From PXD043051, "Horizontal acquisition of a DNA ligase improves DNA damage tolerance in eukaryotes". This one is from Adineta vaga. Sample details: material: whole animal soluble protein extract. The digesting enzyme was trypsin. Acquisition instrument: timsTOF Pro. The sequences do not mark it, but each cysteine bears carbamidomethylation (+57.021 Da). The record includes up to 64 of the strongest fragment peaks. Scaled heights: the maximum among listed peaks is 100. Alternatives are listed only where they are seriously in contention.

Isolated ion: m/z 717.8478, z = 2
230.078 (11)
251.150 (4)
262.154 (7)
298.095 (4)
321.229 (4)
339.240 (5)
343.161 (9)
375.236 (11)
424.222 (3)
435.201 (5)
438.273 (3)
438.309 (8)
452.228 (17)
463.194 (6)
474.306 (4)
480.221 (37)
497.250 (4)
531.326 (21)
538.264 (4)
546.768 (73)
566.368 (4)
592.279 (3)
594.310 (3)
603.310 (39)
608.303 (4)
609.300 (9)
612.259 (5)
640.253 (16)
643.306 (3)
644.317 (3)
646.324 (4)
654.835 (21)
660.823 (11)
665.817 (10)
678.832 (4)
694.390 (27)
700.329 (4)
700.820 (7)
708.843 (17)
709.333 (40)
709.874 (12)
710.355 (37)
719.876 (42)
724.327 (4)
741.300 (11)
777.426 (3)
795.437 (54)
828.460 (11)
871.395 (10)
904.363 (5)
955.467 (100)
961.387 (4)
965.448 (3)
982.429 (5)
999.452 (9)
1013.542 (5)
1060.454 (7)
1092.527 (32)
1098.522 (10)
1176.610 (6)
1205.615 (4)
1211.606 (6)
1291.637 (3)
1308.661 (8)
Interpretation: NDLHCTYGVISR, 99%
Modifications: only the fixed ones | Elemental formula: C60H95N19O20S | Calculated mass: 1433.6721 Da | Explained intensity: 67% | Precursor neutral mass: 1433.681 Da
What each peak is: b2 at 230.078 | internal-LH at 251.150 | y2 at 262.154 | internal-HC at 298.095 | b3 at 343.161 | y3 at 375.236 | a4 at 452.228 | b4-NH3 at 463.194 | y4 at 474.306 | b4 at 480.221 | y5 at 531.326 | y9^2 at 546.768 | y10-H2O^2 at 594.310 | y10^2 at 603.310 | a5 at 612.259 | b5 at 640.253 | y11^2 at 660.823 | y6 at 694.390 | precursor-H2O^2 at 708.843 | precursor-NH3^2 at 709.333 | b6 at 741.300 | y7-H2O at 777.426 | y7 at 795.437 | b7 at 904.363 | y8 at 955.467 | b8 at 961.387 | b9 at 1060.454 | y9 at 1092.527 | y10 at 1205.615